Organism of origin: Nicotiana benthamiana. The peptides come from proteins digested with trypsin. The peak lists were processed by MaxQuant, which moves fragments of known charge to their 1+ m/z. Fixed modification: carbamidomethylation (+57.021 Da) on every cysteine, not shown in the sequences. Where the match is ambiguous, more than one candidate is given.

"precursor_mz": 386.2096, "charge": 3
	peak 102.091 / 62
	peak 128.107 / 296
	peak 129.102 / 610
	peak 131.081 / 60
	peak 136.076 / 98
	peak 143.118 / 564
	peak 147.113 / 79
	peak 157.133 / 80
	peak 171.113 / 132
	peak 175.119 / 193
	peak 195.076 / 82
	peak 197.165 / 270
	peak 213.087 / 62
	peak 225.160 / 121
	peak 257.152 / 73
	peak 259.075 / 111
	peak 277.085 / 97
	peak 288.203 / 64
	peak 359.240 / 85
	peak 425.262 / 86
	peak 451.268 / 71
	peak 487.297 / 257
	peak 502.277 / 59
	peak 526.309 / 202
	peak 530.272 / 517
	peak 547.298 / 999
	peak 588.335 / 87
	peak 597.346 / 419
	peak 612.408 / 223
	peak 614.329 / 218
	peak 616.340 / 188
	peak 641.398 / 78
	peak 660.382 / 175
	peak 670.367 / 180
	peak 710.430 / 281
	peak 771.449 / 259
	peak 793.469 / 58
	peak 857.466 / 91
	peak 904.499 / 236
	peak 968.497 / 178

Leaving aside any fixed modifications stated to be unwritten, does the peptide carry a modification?
Yes. The peptide carries the following: oxidation on M4.

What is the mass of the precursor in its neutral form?
By the relation M = (m/z − 1.00728) × 3, M is 1155.607 Da.

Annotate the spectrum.
175.119 y1, 288.203 y2, 425.262 y3, 526.309 y4, 597.346 y5, 710.430 y6, 857.466 y7, 171.113 b2, 793.469 y7-CH4SO, 968.497 y8-H2O, 143.118 a2

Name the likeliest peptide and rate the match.
AVEM(ox)IATHLR (confidence 0.99)

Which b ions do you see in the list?
b2.

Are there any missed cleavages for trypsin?
No site was missed.

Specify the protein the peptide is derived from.
Poly(RC)-binding protein 3-like (LOC104223695, A0A1U7WGU5, Nicotiana sylvestris), residues 276 to 285 (not unique: other genes encoding it, 1).